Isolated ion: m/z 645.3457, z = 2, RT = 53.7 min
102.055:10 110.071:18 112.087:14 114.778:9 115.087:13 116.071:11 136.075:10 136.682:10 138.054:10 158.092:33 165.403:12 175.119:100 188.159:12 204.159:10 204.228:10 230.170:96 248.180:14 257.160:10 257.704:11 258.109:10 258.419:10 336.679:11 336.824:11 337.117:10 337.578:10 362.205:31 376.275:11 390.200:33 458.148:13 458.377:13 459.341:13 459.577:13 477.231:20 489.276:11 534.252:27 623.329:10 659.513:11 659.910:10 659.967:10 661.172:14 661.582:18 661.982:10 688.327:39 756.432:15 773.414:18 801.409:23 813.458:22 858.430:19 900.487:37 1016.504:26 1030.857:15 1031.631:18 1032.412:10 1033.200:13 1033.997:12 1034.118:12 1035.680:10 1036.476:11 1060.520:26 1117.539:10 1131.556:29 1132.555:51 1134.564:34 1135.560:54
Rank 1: [TMT6plex]-C[Carbamidomethyl]SGPGLGTGVR
P(correct): 0.99
Calculated monoisotopic mass: 1288.6761 Da
Mass error: +0.6 ppm
Share of listed intensity explained: 46%
Source protein: Filamin-C (Flnc, Q8VHX6)
Location: 1449-1459
Protein's organism: Mus musculus
Observed mass: 1288.677 Da
Residues whose order the peaks leave open: P4-G5, T8-G9
Ions assigned: {"y1": 175.12, "intact tag": 230.17, "b5": 688.33, "y10": 900.49, "b1": 390.20, "y1-NH3": 158.09, "a1": 362.21, "b3": 534.25, "b9": 1016.50, "b6": 801.41, "y9": 813.46, "b2": 477.23, "b7": 858.43, "a6": 773.41, "y8": 756.43, "R-NH3 immonium": 112.09, "y5": 489.28, "y2-NH3": 257.16}

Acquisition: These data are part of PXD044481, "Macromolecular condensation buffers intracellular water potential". Source organism: Mus musculus. Sample details: material: primary lung fibroblasts; tmt channels: control, hypoosmotic, hyperosmotic, low temperature, high temperature (duplicates) mixed in one run. Digestion enzyme: trypsin. Fragmentation was carried out by HCD, with Q Exactive as the instrument.